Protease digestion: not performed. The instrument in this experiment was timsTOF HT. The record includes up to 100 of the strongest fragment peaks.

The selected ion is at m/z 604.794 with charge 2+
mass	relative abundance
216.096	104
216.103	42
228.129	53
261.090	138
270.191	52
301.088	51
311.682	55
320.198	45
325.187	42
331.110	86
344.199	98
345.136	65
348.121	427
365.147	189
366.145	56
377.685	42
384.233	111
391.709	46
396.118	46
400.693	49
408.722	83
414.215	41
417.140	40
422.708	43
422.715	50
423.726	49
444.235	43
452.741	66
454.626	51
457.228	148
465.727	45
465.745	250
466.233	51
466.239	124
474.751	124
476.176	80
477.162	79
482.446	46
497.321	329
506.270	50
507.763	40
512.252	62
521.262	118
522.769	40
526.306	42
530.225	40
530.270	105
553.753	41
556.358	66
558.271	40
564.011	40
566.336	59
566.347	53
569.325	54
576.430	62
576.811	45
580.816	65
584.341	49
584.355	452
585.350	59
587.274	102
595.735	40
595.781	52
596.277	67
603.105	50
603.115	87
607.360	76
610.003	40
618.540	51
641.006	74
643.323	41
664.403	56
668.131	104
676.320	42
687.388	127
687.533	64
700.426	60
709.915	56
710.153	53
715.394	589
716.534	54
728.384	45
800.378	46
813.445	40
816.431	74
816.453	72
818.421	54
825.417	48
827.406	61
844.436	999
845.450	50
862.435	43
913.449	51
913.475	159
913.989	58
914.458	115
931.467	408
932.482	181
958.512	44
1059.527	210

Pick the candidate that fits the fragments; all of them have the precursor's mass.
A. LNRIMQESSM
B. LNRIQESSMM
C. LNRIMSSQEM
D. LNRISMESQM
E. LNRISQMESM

D, that is, LNRISMESQM.

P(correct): 99%
What each peak is: 261.090 = y2-NH3+, 270.191 = int(RI), 348.121 = y3-NH3+, 365.147 = y3+, 384.233 = b3+, 414.215 = b7-NH3++, 422.715 = b7++, 457.228 = b8-H2O++, 466.239 = b8++, 476.176 = y4-H2O+, 477.162 = y4-NH3+, 497.321 = b4+, 521.262 = b9-H2O++, 530.270 = b9++, 556.358 = a5+, 566.336 = b5-H2O+, 584.355 = b5+, 595.781 = parent-H2O++, 596.277 = parent-NH3++, 715.394 = b6+, 827.406 = b7-NH3+, 844.436 = b7+, 913.449 = b8-H2O+, 914.458 = b8-NH3+, 931.467 = b8+, 1059.527 = b9+